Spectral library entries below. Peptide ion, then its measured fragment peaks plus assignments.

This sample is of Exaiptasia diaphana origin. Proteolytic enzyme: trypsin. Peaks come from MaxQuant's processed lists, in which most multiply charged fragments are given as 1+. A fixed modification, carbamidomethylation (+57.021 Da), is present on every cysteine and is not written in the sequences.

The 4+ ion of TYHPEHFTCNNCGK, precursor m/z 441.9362
110.071[7642] <imm(H)>|112.051[1484]|116.016[2913]|120.081[7832] <imm(F)>|129.102[5000] <y1-H2O+>|130.086[1497] <y1-NH3+>|133.043[3848] <imm(C(cam))>|136.076[2605] <imm(Y)>|139.050[718]|146.974[922]|
146.980[1054]|146.992[1185]|146.998[878]|147.113[1248] <y1+>|158.964[952]|166.061[1260]|177.937[886]|182.751[682]|192.587[881] <b3-H2O++>|203.086[5288]|
204.134[5356] <y2+>|220.343[691]|223.169[900]|224.622[703]|226.777[675]|237.123[5923] <a2+>|252.063[995]|273.040[756]|273.135[994] <internal YH-CO>|283.141[848]|
284.104[1469]|301.129[8750] <internal YH>|310.918[847]|335.049[872]|346.861[1757]|356.347[1700]|364.165[10000] <y3+>|366.165[1323]|369.173[1459]|377.867[1162]|
384.166[1532] <b3-H2O+>|402.177[6289] <b3+>|405.827[2949]|405.861[3030]|423.799[7485]|456.705[3064] <b7++>|461.181[2996] <y4-NH3+>|478.208[3865] <y4+>|501.221[916] <internal HPEH>|560.715[972] <y9-NH3++>|
575.225[1667] <y5-NH3+>|612.276[1098] <internal PEHFT>|665.255[3108]|673.769[936] <y11-NH3++>|718.230[1066]|729.700[1869]|736.273[1171]|765.331[5039] <b6+>|770.050[945]|995.440[3975] <b8-H2O+>|
1013.451[4966] <b8+>|1325.538[4407]|1469.370[924]|1638.256[880]
Confidence: 99%